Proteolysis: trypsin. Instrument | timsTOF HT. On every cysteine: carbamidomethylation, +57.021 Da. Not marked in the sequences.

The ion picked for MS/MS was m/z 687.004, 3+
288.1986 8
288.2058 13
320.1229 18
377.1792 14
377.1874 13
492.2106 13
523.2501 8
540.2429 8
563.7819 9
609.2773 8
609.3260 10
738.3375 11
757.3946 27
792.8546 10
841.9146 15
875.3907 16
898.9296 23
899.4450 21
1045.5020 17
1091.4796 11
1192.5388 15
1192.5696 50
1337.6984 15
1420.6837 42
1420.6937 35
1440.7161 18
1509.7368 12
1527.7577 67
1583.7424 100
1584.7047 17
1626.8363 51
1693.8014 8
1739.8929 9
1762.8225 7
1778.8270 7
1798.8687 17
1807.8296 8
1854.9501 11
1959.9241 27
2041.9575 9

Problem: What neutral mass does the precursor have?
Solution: It is 2057.990 Da, since (m/z − 1.00728) × 3 gives that value.

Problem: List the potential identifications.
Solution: {"VYNVYDIFGLHEGEFEK": "99%"}

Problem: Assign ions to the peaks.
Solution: [(377.1792, "b3+"), (492.2106, "internal NVYD"), (523.2501, "y9++"), (738.3375, "y6+"), (841.9146, "y14++"), (875.3907, "y7+"), (898.9296, "y15++"), (1045.5020, "y9+"), (1192.5696, "y10+"), (1420.6837, "y12+"), (1583.7424, "y13+"), (1778.8270, "y15-H2O+"), (1959.9241, "y16+")]
Likely co-fragmented peptide: GFDIVSGGTDNHLMLVDLR, charge 3, m/z 687.01; its peaks: y2+ 288.2058, b3+ 320.1229, y14+ 1527.7577, y15+ 1626.8363, y17+ 1854.9501